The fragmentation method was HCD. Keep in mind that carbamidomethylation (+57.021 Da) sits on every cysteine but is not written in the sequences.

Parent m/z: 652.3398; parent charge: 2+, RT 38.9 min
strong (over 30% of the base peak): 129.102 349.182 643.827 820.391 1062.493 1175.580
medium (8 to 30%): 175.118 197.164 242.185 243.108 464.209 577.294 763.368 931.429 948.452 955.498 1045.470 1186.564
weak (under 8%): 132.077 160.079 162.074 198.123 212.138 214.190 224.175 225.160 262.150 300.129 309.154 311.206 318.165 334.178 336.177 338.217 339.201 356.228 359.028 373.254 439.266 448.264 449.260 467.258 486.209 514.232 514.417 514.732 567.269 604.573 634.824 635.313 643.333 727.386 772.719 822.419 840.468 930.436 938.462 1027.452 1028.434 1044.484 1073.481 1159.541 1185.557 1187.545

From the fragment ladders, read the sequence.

Precursor record: m/z 652.3398 | charge 2+ | neutral mass 1302.665 Da.

Beginning at water plus a proton (19.018), read the y ions from the C-terminus:
y1 175.118: +156.100 = R
y2 262.150: +87.032 = S
y3 349.182: +87.032 = S
y4 464.209: +115.027 = D
y5 577.294: +113.085 = L/I
y6 763.368: +186.074 = W
y7 820.391: +57.023 = G
y8 948.452: +128.061 = Q
y9 1062.493: +114.041 = N
y10 1175.580: +113.087 = L/I
Interval from the last y ion to the full peptide (MH+): 128.09 = K

b ladder, read from the N-terminal end, beginning with a proton (1.007):
b2 242.185: +241.178 = perhaps K + L/I (order unknown)
b3 356.228: +114.043 = N
b ion 727.386: +371.158 = a gap, not read here
b ion 840.468: +113.082 = L/I
b ion 955.498: +115.030 = D
Final b -> MH+ less water: 330.16 = a gap, not read here

Result: KINQGWLDSSR, 1302.668 Da (calculated). The steps do not tell L from I, so the letters chosen there are not shown by the ladders.

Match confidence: 99%
Labelled peaks: 175.118: y1 +R, 262.150: y2 +S, 349.182: y3 +S, 464.209: y4 +D, 577.294: y5 +L, 763.368: y6 +W, 820.391: y7 +G, 948.452: y8 +Q, 1062.493: y9 +N, 1175.580: y10 +I, 242.185: b2 +KI, 356.228: b3 +N, 727.386: b6 +QGW, 840.468: b7 +L, 955.498: b8 +D, 930.436: y8-H2O, 931.429: y8-NH3, 1044.484: y9-H2O, 1045.470: y9-NH3, 224.175: b2-H2O, 225.160: b2-NH3, 338.217: b3-H2O, 339.201: b3-NH3, 467.258: b4-NH3, 938.462: b8-NH3, 214.190: a2, 643.333: precursor-H2O++, 643.827: precursor-NH3++, 243.108: int. NQ, 300.129: int. NQG, 486.209: int. NQGW